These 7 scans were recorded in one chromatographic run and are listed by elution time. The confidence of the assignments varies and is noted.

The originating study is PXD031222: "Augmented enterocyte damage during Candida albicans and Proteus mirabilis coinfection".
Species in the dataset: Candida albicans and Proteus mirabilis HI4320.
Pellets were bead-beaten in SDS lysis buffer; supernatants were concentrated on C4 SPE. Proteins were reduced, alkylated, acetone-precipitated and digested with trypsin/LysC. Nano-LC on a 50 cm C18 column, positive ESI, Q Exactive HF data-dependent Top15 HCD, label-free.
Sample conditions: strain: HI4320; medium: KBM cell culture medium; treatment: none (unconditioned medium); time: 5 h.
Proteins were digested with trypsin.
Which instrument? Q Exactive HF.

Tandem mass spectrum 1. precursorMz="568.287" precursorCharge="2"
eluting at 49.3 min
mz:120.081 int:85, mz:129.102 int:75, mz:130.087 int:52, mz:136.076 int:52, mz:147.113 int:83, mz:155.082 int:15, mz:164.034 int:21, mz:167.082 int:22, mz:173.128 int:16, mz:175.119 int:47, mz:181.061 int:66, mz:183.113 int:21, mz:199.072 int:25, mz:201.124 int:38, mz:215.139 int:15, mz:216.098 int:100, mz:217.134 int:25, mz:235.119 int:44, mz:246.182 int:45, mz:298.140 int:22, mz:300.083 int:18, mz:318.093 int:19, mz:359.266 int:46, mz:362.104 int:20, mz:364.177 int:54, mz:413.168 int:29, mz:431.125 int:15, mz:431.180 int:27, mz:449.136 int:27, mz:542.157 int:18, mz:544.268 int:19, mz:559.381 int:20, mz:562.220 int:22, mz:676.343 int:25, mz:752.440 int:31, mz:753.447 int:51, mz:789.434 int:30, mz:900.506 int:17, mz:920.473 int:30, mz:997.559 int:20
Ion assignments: 129.102 y1-18, 130.087 y1-17, 147.113 y1, 199.072 b2-17, 216.098 b2, 246.182 y2, 300.083 int DDS-18, 318.093 int DDS, 359.266 y3, 362.104 int MDD, 431.180 int DDSI, 449.136 int MDDS, 559.381 y5, 789.434 y7, 920.473 y8
Leading candidate: SQMDDSILVK (confidence 99%)
Modified residues: none
Chemical formula: C47H82N12O18S
Backbone bonds with an ion: 6 of 9

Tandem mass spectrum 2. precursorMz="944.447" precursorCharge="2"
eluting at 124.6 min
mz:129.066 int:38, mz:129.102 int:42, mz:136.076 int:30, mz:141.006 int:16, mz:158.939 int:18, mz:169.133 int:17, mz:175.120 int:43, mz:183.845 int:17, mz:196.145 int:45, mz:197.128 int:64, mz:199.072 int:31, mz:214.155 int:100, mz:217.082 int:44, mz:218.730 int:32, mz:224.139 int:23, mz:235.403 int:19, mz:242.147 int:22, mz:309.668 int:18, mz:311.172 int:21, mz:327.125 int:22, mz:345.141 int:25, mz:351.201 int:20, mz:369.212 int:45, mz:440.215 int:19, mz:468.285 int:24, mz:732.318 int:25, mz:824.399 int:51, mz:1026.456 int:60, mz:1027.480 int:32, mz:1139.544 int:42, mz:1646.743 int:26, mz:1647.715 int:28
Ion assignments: 136.076 immonium Y, 175.120 y1, 199.072 int SE-18, 214.155 a2, 217.082 int SE, 224.139 b2-18, 242.147 b2, 311.172 b3-18, 345.141 int SEQ, 440.215 b4-18, 732.318 b6-17, 824.399 y6, 1026.456 y8, 1139.544 y9, 1646.743 y13
Leading candidate: QISEQYLSDYTAQWR (confidence 90%)
Modified residues: none
Chemical formula: C84H122N22O28
Backbone bonds with an ion: 5 of 14

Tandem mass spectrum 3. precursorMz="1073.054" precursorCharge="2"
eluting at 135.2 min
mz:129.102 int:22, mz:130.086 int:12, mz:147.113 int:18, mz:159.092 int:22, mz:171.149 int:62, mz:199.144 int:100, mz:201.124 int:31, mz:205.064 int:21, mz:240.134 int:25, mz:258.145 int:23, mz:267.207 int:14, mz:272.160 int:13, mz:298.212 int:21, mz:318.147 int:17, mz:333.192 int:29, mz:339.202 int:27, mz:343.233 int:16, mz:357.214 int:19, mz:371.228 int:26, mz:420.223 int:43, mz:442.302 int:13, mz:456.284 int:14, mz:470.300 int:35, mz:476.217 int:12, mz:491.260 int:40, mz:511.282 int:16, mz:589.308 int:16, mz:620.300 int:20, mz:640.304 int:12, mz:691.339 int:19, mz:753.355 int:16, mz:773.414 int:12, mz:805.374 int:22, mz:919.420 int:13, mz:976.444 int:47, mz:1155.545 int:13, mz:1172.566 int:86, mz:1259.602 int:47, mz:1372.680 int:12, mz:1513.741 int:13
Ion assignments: 129.102 y1-18, 130.086 y1-17, 147.113 y1, 159.092 immonium W, 171.149 a2, 199.144 b2, 201.124 int VT, 205.064 int GM[Oxidation], 240.134 int VTG-18, 258.145 int VTG, 272.160 int TGL, 298.212 b3, 318.147 int LGM[Oxidation], 333.192 y2, 357.214 int VVTG, 371.228 int VTGL, 420.223 y3, 456.284 b5, 491.260 y4, 620.300 y5, 691.339 y6, 773.414 b8, 805.374 y7, 919.420 y8, 976.444 y9, 1155.545 y11-17, 1172.566 y11, 1259.602 y12, 1372.680 y13
Leading candidate: VVVTGLGM[Oxidation]LSPVGNNAEASWK (confidence 99%)
Modified residues: oxidation on M8
Chemical formula: C94H153N25O30S
Backbone bonds with an ion: 15 of 20

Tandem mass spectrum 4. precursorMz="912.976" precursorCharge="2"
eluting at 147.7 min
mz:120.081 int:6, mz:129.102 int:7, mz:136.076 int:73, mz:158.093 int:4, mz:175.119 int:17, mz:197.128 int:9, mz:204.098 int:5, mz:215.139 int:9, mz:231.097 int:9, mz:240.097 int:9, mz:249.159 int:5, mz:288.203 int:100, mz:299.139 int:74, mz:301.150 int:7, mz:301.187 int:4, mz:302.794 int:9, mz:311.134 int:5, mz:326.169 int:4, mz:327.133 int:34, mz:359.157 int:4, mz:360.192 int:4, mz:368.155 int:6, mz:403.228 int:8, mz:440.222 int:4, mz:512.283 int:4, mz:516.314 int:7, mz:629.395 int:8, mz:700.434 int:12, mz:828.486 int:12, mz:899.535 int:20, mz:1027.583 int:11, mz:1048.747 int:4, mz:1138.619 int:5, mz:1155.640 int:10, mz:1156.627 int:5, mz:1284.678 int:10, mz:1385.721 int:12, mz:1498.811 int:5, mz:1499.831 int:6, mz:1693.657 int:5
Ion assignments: 136.076 immonium Y, 158.093 y1-17, 175.119 y1, 197.128 int LT-18, 215.139 int LT, 231.097 int TE, 288.203 y2, 299.139 a2, 327.133 b2, 359.157 int TEQ, 403.228 y3, 440.222 b3, 516.314 y4, 629.395 y5, 700.434 y6, 828.486 y7, 899.535 y8, 1027.583 y9, 1138.619 y10-17, 1155.640 y10, 1284.678 y11, 1385.721 y12, 1498.811 y13
Leading candidate: YYLTEQQAQAILDLR (confidence 99%)
Modified residues: none
Chemical formula: C82H129N21O26
Backbone bonds with an ion: 13 of 14

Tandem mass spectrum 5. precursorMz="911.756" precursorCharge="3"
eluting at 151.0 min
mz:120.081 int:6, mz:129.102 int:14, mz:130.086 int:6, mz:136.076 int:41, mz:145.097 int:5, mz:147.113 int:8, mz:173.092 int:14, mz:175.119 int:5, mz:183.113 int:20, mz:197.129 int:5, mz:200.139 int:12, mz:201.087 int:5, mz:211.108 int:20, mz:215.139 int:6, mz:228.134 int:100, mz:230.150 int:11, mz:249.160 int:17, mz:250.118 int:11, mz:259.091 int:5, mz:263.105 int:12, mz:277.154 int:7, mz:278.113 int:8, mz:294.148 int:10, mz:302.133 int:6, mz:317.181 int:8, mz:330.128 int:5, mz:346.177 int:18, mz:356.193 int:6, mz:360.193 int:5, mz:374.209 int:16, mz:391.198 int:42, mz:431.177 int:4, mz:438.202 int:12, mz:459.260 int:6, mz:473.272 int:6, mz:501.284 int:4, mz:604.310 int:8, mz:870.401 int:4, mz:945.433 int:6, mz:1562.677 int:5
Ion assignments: 120.081 immonium F, 129.102 y1-18, 130.086 y1-17, 136.076 immonium Y, 145.097 int TA-28, 147.113 y1, 173.092 int TA, 197.129 int LT-18, 200.139 a2, 201.087 int AE, 211.108 b2-17, 215.139 int LT, 228.134 b2, 230.150 y2-64, 249.160 int YL-28, 250.118 int NY-28, 259.091 int EE, 263.105 int FD, 277.154 int YL, 278.113 int NY, 294.148 y2, 302.133 int TAE, 317.181 y3-64, 330.128 int AEE, 391.198 b3, 431.177 int TAEE, 438.202 y4, 473.272 y5-64, 604.310 y6-64, 945.433 y9-64
Leading candidate: LNYLTAEEFDSWVRPEDMVGSM[Oxidation]K (confidence 60%); or another sequence or form (confidence 40%)

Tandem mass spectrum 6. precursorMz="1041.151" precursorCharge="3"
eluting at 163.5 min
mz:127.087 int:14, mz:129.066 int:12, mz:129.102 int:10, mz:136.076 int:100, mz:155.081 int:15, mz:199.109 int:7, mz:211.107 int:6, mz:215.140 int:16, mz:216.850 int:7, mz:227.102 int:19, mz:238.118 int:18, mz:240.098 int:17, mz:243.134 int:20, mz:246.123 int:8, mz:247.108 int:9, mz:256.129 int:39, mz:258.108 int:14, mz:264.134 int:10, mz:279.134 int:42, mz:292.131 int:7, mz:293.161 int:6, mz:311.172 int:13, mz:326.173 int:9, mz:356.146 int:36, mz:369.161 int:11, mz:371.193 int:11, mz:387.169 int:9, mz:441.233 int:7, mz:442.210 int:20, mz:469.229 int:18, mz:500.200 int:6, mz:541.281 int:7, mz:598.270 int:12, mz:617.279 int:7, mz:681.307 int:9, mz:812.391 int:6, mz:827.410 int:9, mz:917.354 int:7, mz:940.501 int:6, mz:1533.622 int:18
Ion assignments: 127.087 a2, 136.076 immonium Y, 155.081 b2, 199.109 int PT, 215.140 int TL, 227.102 int PE, 238.118 b3-18, 240.098 int EQ-18, 243.134 int EI, 256.129 b3, 258.108 int EQ, 264.134 int QY-28, 279.134 y2, 292.131 int QY, 356.146 int PEE, 369.161 b4-18, 371.193 int LEQ, 387.169 b4, 469.229 int PEEI, 500.200 b5-18, 598.270 int PEEIE, 617.279 b6, 1533.622 b14
Leading candidate: GPTMMVDDDTHSFVKPEEIETLLEQYP (confidence 60%); or another sequence or form (confidence 40%)

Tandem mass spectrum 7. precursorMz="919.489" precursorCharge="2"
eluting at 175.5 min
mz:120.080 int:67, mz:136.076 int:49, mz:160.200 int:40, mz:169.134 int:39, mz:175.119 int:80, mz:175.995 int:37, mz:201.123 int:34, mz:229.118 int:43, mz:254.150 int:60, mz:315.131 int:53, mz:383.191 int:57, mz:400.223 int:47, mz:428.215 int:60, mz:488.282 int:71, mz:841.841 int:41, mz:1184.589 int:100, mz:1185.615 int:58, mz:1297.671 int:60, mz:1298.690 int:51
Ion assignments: 120.080 immonium F, 136.076 immonium Y, 175.119 y1, 201.123 int LS, 229.118 int DL, 315.131 b4, 428.215 b5, 488.282 y4, 1184.589 y10, 1297.671 y11
Leading candidate: AGADLILSYFALDLAER (confidence 90%)
Modified residues: none
Chemical formula: C84H132N20O26
Backbone bonds with an ion: 6 of 16